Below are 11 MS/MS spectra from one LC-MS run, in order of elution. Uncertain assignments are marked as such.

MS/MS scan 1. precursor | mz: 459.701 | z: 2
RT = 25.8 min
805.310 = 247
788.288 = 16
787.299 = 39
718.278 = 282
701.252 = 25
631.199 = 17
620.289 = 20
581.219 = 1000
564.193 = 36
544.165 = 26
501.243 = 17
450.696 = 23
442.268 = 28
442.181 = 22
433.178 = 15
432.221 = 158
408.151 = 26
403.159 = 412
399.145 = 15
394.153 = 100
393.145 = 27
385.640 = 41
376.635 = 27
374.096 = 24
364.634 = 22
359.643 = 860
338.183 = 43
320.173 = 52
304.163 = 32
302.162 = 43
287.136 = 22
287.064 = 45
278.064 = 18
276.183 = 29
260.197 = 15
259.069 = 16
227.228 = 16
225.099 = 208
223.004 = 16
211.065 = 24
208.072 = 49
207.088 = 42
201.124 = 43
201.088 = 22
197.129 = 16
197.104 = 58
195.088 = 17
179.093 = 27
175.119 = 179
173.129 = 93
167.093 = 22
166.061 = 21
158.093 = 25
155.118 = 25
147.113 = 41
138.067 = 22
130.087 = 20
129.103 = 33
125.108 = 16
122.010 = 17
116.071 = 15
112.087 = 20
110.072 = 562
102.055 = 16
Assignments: 581.219 -> y4; 359.643 -> y5 2+; 110.072 -> imm. H; 403.159 -> y6 2+; 718.278 -> y5; 805.310 -> y6; 225.099 -> internal SH; 175.119 -> y1; 432.221 -> y3; 394.153 -> y6-H2O 2+; 173.129 -> a2; 197.104 -> internal SH-CO; 320.173 -> b3-H2O; 287.064 -> internal HC[+45.9877]; 201.124 -> b2; 338.183 -> b3; 207.088 -> internal SH-H2O; 787.299 -> y6-H2O; 564.193 -> y4-NH3; 304.163 -> y2; 544.165 -> internal HC[+45.9877]QE; 158.093 -> y1-NH3; 701.252 -> y5-NH3; 374.096 -> internal SHC[+45.9877]; 450.696 -> precursor-H2O 2+; 287.136 -> y2-NH3; 112.087 -> imm. R-NH3; 278.064 -> internal C[+45.9877]Q; 102.055 -> imm. E; 259.069 -> internal HC[+45.9877]-CO; 788.288 -> y6-NH3
Interpretation: LSHC[+45.9877]QER 90%

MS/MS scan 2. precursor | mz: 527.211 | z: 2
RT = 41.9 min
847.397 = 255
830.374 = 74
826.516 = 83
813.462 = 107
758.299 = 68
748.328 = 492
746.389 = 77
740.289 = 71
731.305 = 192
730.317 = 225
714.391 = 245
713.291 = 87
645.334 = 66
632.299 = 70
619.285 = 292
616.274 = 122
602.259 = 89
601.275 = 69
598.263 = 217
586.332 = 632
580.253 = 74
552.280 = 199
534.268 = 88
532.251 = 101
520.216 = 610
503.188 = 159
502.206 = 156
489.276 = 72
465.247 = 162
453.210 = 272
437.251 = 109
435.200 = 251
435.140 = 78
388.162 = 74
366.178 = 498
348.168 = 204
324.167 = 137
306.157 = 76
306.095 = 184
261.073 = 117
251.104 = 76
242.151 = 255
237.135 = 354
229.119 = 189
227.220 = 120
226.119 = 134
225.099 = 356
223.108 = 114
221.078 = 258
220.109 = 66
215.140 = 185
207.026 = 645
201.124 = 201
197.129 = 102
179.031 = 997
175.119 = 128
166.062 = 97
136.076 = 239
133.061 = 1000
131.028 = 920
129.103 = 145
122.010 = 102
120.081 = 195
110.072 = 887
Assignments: 133.061 -> y1; 179.031 -> a2; 110.072 -> imm. H; 207.026 -> b2; 520.216 -> y4; 366.178 -> internal EVH; 748.328 -> y6; 225.099 -> internal HS; 237.135 -> internal VH; 619.285 -> y5; 453.210 -> internal EVHS; 847.397 -> y7; 136.076 -> imm. Y; 730.317 -> y6-H2O; 348.168 -> internal EVH-H2O; 201.124 -> internal VE-CO; 731.305 -> y6-NH3; 229.119 -> internal VE; 306.095 -> b3; 465.247 -> internal VEVH; 503.188 -> y4-NH3; 502.206 -> y4-H2O; 324.167 -> internal VHS; 223.108 -> internal SY-CO; 602.259 -> y5-NH3; 435.140 -> b4; 306.157 -> internal VHS-H2O; 251.104 -> internal SY; 830.374 -> y7-NH3; 388.162 -> internal HSY; 740.289 -> b7-H2O; 601.275 -> y5-H2O; 758.299 -> b7
Interpretation: GC[+45.9877]VEVHSYN 90%
Protein: Vitellogenin 7 precursor (vtg7, A3KMS4)
Organism: Danio rerio

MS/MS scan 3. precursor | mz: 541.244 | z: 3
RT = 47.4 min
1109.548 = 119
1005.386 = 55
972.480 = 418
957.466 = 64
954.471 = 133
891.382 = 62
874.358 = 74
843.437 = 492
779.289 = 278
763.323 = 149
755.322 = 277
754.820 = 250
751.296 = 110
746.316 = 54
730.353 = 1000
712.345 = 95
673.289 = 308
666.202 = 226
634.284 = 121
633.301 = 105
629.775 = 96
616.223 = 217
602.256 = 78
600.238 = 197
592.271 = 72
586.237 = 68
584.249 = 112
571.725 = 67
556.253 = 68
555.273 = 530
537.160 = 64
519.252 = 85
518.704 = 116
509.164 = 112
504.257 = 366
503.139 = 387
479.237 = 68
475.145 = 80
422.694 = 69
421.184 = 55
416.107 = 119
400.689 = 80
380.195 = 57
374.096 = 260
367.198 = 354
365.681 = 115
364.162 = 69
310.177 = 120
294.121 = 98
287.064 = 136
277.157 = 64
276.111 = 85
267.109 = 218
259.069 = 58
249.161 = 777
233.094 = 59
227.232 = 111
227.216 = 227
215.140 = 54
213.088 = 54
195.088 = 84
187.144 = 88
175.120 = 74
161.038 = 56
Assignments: 730.353 -> y6; 249.161 -> a2; 555.273 -> y9 2+; 843.437 -> y7; 972.480 -> y8; 503.139 -> internal SC[+45.9877]HE; 504.257 -> y4; 367.198 -> y3; 673.289 -> y11 2+; 779.289 -> b6; 755.322 -> y12 2+ isotope; 374.096 -> internal SC[+45.9877]H; 754.820 -> y12 2+; 267.109 -> internal HE; 287.064 -> internal C[+45.9877]H; 954.471 -> y8-H2O; 310.177 -> y2; 416.107 -> internal C[+45.9877]HE; 1109.548 -> y9; 365.681 -> y6 2+; 584.249 -> internal PQ[+0.9840]HGY; 751.296 -> a6; 633.301 -> y5; 629.775 -> y10 2+; 195.088 -> internal HG; 874.358 -> b7-H2O; 364.162 -> internal PQ[+0.9840]H; 537.160 -> internal YSC[+45.9877]H; 277.157 -> b2; 259.069 -> internal C[+45.9877]H-CO; 380.195 -> internal HEL; 421.184 -> internal PQ[+0.9840]HG
Interpretation: LYSC[+45.9877]HELPQ[+0.9840]HGYK 90%

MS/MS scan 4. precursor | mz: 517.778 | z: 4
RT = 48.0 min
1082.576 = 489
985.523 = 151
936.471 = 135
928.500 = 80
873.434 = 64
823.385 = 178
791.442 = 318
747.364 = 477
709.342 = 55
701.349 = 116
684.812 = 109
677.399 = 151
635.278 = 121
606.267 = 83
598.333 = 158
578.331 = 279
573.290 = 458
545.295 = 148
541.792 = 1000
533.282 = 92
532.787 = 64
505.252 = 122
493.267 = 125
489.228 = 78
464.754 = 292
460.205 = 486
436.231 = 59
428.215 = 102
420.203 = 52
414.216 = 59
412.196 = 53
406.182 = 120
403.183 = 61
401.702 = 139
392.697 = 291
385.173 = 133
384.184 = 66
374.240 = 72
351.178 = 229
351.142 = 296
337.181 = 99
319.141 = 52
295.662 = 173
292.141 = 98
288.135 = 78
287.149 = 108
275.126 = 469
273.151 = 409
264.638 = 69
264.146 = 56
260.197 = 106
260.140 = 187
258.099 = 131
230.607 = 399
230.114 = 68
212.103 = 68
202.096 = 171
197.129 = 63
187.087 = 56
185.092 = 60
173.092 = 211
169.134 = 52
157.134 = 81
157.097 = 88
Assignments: 541.792 -> y10 2+; 1082.576 -> y10; 460.205 -> b4; 275.126 -> b2; 573.290 -> b5; 230.607 -> b4 2+; 791.442 -> y7; 464.754 -> y8 2+; 392.697 -> b7-H2O 2+; 578.331 -> y5; 351.178 -> b6 2+; 173.092 -> internal TA; 202.096 -> b3 2+; 598.333 -> y11 2+; 677.399 -> y6; 985.523 -> y9; 545.295 -> a5; 401.702 -> b7 2+; 385.173 -> b3-H2O; 493.267 -> y9 2+; 505.252 -> internal PGHNV; 406.182 -> internal PGHN; 701.349 -> b6; 287.149 -> b5 2+; 260.197 -> y2; 428.215 -> b8-H2O 2+; 292.141 -> internal PGH; 533.282 -> b10-H2O 2+; 157.097 -> internal VG; 928.500 -> y8; 374.240 -> y3; 212.103 -> internal QT-H2O; 230.114 -> internal QT; 873.434 -> b8; 403.183 -> b3; 436.231 -> internal HQGL; 319.141 -> internal GFN
Interpretation: HHQGLQTALPGHNVGFNIK 99%
Molecular formula: C92H142N30O25
Theoretical neutral mass: 2067.0762 Da
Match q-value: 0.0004
Protein: Elongation factor 1-alpha (eef1a1l3, Q7ZWA1)
Organism: Danio rerio

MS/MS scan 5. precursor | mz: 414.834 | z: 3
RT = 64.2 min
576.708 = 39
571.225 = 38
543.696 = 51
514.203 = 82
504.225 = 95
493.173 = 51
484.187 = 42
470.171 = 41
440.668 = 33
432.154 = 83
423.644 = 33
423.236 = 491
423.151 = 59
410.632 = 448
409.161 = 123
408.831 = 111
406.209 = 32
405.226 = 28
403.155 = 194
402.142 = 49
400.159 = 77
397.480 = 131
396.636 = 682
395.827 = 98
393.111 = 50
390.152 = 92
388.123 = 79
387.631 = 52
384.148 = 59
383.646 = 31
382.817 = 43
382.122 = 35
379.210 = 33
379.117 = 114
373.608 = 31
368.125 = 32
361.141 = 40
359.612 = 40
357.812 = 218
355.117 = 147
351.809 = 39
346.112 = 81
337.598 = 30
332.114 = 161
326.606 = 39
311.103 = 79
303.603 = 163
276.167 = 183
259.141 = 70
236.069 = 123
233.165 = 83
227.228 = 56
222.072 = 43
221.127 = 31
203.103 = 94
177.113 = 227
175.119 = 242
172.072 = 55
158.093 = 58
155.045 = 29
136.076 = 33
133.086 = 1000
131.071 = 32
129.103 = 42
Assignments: 423.236 -> y3; 175.119 -> y1; 357.812 -> y8 3+; 276.167 -> y2; 409.161 -> precursor-NH3 3+; 408.831 -> precursor-H2O 3+; 395.827 -> y9 3+; 259.141 -> y2-NH3; 158.093 -> y1-NH3; 172.072 -> b2; 136.076 -> imm. Y; 406.209 -> y3-NH3; 155.045 -> b2-NH3; 405.226 -> y3-H2O
Interpretation: GNFNYGEFTR plus a calcium ion in place of two protons (+37.947 Da), site not determined 40%

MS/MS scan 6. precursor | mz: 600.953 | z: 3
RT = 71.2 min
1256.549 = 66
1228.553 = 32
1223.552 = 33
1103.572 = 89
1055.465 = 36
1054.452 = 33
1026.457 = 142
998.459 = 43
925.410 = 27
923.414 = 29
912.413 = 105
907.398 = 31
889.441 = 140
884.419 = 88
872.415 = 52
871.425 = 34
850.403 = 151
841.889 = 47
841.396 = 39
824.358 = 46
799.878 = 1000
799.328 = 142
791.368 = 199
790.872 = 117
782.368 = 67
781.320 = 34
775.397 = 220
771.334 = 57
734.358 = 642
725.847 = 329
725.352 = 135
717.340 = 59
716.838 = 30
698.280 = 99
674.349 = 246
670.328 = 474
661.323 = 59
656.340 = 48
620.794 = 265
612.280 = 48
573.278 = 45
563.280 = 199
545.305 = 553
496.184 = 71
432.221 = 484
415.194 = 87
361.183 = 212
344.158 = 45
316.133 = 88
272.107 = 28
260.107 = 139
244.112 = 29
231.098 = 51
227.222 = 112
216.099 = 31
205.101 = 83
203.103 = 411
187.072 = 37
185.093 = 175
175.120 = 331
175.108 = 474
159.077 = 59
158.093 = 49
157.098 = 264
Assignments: 799.878 -> y14 2+; 734.358 -> y13 2+; 545.305 -> y5; 432.221 -> y4; 175.108 -> a2; 670.328 -> y12 2+; 203.103 -> b2; 175.120 -> y1; 725.847 -> y13-NH3 2+; 620.794 -> y11 2+; 674.349 -> y6; 775.397 -> y7; 361.183 -> y3; 791.368 -> y14-NH3 2+; 185.093 -> b2-H2O; 850.403 -> y15 2+; 799.328 -> b7; 1026.457 -> b9; 889.441 -> y8; 260.107 -> internal MQ; 725.352 -> y13-H2O 2+; 790.872 -> y14-H2O 2+; 912.413 -> b8; 698.280 -> b6; 1103.572 -> y10; 316.133 -> b3-H2O; 884.419 -> a8; 415.194 -> y4-NH3; 496.184 -> internal MQVD(+21.98); 1256.549 -> b11; 661.323 -> y12-H2O 2+; 159.077 -> internal GE-CO; 771.334 -> a7; 872.415 -> y8-NH3; 231.098 -> internal TE; 158.093 -> y1-NH3; 612.280 -> y11-NH3 2+; 656.340 -> y6-H2O; 841.889 -> y15-NH3 2+; 344.158 -> y3-NH3; 998.459 -> a9; 841.396 -> y15-H2O 2+; 187.072 -> internal GE; 871.425 -> y8-H2O; 781.320 -> b7-H2O; 1223.552 -> y11-NH3; 1228.553 -> a11; 216.099 -> internal NT
Interpretation: TTMQVDTLNTELAGER + a sodium ion in place of a proton (+21.982 Da) (site open) 90%
Protein: Myosin-10 isoform X1 (myh10, A0A8M3BA62)
Organism: Danio rerio

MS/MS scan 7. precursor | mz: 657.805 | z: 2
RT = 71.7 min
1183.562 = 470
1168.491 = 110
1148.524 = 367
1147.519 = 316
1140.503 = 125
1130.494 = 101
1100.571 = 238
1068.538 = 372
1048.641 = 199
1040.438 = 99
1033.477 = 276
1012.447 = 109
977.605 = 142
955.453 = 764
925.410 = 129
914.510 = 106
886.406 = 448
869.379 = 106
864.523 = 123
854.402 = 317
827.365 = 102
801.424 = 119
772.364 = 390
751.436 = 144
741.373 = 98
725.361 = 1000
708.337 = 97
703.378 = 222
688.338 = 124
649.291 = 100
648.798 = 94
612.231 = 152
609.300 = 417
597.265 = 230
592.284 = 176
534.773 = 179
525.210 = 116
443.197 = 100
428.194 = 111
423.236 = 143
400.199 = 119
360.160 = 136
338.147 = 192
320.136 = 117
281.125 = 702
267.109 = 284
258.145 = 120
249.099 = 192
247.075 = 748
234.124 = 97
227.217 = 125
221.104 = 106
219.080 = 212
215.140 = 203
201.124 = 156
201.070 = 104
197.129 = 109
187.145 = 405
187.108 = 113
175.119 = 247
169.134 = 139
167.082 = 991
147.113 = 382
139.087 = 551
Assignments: 955.453 -> y8; 247.075 -> b2; 1183.562 -> y10; 147.113 -> y1; 1068.538 -> y9; 854.402 -> y7; 703.378 -> y6; 219.080 -> a2; 534.773 -> y9 2+; 592.284 -> y10 2+; 612.231 -> b5; 360.160 -> b3; 1140.503 -> a10; 258.145 -> y2-NH3; 1168.491 -> b10; 1012.447 -> a9; 443.197 -> b4-H2O; 649.291 -> precursor-NH3 2+; 1040.438 -> b9; 648.798 -> precursor-H2O 2+
Interpretation: MDLTEPPFSQK with a sodium ion in place of a proton (+21.982 Da); the site is not settled 90%
Protein: Elongation factor 1-alpha (eef1a1l3, Q7ZWA1)
Organism: Danio rerio

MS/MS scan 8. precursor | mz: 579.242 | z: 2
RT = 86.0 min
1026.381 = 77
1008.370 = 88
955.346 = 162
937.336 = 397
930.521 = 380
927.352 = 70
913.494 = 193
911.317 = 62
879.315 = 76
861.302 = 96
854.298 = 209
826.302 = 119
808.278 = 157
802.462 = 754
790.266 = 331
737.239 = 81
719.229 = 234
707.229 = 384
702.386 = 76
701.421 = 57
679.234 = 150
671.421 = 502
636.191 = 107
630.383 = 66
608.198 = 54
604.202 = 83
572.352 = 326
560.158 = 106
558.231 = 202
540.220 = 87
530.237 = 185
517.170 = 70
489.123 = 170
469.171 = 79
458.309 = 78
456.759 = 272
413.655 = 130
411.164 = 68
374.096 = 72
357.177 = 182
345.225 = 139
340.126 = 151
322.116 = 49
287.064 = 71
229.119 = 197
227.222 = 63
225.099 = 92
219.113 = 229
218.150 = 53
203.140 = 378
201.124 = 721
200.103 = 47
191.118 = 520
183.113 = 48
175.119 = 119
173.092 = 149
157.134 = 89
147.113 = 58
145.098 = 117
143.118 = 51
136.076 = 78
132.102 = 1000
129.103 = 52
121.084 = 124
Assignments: 132.102 -> y1; 191.118 -> a2; 937.336 -> b8-H2O; 707.229 -> b6; 203.140 -> y2; 219.113 -> b2; 854.298 -> b7; 558.231 -> b5; 530.237 -> a5; 489.123 -> internal DSHC[+45.9877]; 955.346 -> b8; 340.126 -> internal DSH; 679.234 -> a6; 826.302 -> a7; 1008.370 -> b9-H2O; 540.220 -> b5-H2O; 469.171 -> b8-H2O 2+; 1026.381 -> b9; 374.096 -> internal SHC[+45.9877]; 927.352 -> a8; 411.164 -> internal ADSH; 322.116 -> internal DSH-H2O
Interpretation: FADSHC[+45.9877]FTAL 85%

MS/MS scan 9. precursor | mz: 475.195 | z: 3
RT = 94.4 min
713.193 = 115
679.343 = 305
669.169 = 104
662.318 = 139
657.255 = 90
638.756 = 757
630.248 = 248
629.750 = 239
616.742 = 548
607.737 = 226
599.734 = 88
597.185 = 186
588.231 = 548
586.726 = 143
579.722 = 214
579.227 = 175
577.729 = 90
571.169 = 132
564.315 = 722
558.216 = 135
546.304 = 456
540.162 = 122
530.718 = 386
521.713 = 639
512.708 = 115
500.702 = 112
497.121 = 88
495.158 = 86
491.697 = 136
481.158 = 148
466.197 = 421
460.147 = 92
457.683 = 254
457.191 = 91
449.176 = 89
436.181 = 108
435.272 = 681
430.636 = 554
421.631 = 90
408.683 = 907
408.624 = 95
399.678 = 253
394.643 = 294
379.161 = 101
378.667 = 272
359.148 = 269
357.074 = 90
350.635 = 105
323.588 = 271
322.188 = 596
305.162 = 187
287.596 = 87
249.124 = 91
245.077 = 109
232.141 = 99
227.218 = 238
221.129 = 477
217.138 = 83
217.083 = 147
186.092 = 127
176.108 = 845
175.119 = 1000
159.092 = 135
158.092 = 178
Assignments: 175.119 -> y1; 408.683 -> y6 2+; 638.756 -> y10 2+; 564.315 -> y4; 435.272 -> y3; 521.713 -> y8-H2O 2+; 322.188 -> y2; 588.231 -> y9 2+; 221.129 -> a2; 546.304 -> y4-H2O; 466.197 -> y7 2+; 530.718 -> y8 2+; 359.148 -> y5 2+; 457.683 -> y7-NH3 2+; 399.678 -> y6-H2O 2+; 630.248 -> y10-NH3 2+; 629.750 -> y10-H2O 2+; 579.722 -> y9-NH3 2+; 305.162 -> y2-NH3; 158.092 -> y1-NH3; 579.227 -> y9-H2O 2+; 217.083 -> internal TD; 245.077 -> internal DE; 350.635 -> y5-NH3 2+; 457.191 -> y7-H2O 2+; 249.124 -> b2; 497.121 -> internal EDVD(+37.95)
Interpretation: FTDEDVDELFR with a calcium ion in place of two protons (+37.947 Da); the site is not settled 90%
Protein: Myosin regulatory light polypeptide 9b (myl9b, Q6NVA6)
Organism: Danio rerio

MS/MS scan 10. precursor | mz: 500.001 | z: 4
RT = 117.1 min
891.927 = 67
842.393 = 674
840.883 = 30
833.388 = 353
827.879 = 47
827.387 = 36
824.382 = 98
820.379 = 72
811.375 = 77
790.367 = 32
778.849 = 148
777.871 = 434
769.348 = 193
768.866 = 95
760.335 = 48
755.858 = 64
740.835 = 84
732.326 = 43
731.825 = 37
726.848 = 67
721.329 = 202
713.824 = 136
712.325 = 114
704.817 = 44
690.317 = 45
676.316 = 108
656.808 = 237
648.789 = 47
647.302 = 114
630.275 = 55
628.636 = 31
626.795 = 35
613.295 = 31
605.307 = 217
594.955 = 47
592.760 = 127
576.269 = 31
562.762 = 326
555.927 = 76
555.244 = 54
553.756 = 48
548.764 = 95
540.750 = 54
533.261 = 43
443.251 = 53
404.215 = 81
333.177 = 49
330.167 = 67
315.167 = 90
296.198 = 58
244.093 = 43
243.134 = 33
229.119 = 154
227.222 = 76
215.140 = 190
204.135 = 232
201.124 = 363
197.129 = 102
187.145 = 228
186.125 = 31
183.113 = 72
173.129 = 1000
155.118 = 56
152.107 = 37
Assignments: nothing assigned
Interpretation: unidentified

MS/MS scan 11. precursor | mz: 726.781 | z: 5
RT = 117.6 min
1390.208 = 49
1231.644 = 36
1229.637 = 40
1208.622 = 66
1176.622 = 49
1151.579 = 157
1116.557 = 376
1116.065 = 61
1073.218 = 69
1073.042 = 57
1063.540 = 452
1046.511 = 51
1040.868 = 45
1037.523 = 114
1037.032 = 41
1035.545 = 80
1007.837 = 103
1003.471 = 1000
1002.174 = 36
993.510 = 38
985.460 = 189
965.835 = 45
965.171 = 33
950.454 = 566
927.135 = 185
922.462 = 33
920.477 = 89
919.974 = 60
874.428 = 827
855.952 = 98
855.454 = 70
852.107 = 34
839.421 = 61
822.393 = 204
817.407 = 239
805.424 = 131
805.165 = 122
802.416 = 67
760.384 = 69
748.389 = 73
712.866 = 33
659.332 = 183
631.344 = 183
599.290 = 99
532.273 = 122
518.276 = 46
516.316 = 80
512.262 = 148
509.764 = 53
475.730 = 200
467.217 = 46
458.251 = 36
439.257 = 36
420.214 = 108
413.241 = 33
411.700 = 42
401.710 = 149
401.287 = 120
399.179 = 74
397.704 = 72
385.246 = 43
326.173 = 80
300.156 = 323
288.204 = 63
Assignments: 1063.540 -> y19-H2O 2+; 1116.557 -> y20 2+ isotope; 300.156 -> b3; 1151.579 -> y21 2+; 599.290 -> y5; 855.952 -> y15 2+ isotope; 920.477 -> y16 2+ isotope; 748.389 -> y13 2+; 855.454 -> y15 2+; 1116.065 -> y20 2+; 919.974 -> y16 2+; 385.246 -> a4; 1037.032 -> y18 2+; 993.510 -> y17 2+; 712.866 -> y12 2+; 413.241 -> b4
Interpretation: VEALPVELPEHIASASFETLAVVRNIEDHSAER selected as M+1 90%
Molecular formula: C159H254N44O53
Theoretical neutral mass: 3627.8533 Da
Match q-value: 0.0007
Protein: Vitellogenin 5 precursor (vtg5, A0A8M1N6R0)
Organism: Danio rerio

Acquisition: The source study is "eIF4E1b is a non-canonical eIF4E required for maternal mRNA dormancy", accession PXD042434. Sample from Danio rerio. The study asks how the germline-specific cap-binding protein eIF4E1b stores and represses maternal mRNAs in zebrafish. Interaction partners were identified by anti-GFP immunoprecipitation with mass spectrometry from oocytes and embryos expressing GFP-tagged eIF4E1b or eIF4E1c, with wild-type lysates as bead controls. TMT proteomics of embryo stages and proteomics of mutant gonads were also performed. The peptides result from digestion with trypsin. Acquired with HCD fragmentation.